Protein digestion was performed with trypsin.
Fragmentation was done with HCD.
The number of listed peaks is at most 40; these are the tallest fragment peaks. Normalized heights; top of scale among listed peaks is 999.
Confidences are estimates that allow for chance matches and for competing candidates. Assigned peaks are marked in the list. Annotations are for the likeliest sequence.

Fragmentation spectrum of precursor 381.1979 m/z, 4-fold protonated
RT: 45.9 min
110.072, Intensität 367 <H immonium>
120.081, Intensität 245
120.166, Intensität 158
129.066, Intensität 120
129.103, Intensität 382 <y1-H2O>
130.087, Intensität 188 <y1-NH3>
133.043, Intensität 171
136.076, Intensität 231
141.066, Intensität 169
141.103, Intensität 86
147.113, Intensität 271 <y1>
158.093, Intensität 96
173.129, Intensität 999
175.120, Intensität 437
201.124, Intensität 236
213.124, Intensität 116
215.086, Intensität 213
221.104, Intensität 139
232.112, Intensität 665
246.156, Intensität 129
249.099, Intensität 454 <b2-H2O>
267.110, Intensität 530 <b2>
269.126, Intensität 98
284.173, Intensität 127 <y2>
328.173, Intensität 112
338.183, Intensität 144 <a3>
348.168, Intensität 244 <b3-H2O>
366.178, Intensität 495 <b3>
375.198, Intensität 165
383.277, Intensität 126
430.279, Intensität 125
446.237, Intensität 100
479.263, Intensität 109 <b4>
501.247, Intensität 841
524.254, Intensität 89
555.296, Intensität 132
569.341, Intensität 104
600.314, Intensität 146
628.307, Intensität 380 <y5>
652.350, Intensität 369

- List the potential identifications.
  EHVLQSSLSQEHK, probability 0.99

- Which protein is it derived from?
  DNA-binding protein RFX5 (RFX5, P48382), residues 597 to 609.

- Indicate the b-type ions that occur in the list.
  b2, b3 and b4.